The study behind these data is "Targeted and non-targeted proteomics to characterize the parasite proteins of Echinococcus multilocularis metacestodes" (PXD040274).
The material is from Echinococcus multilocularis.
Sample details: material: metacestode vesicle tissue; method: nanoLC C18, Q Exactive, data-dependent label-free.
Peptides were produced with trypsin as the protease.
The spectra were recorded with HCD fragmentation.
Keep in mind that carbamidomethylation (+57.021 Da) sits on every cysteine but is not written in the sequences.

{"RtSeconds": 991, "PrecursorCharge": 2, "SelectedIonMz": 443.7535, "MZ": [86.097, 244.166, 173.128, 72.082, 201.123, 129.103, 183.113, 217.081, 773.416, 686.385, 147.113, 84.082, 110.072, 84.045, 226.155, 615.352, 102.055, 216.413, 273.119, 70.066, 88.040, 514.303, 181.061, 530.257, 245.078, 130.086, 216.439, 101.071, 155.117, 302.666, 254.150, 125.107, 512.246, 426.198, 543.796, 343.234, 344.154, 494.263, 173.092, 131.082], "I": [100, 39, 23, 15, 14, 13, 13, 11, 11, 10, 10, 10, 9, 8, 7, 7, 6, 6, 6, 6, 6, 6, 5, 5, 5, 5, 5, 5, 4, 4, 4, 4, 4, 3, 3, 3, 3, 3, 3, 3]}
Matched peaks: y1+ at 147.113 | y2+ at 244.166 | y3+ at 343.234 | y5+ at 514.303 | y6+ at 615.352 | y7+ at 686.385 | y8+ at 773.416 | b2+ at 201.123 | y1-H2O+ at 129.103 | y1-NH3+ at 130.086 | y2-H2O+ at 226.155 | b2-H2O+ at 183.113 | b3-H2O+ at 254.150 | a2+ at 173.128 | internal AT at 173.092 | internal TGN at 273.119 | internal ATGN at 344.154 | Imm-P at 70.066 | Imm-V at 72.082 | Imm-K-NH3 at 84.082 | Imm-L/I at 86.097
Potential peptides:
- LSATGNVPK	99%
PTMs: none
Chemical formula: C38H67N11O13
Matched intensity: 75%
Backbone bonds with an ion: 7 of 8
Precursor neutral mass: 885.492 Da
Order not fixed by the main ion series: G5-N6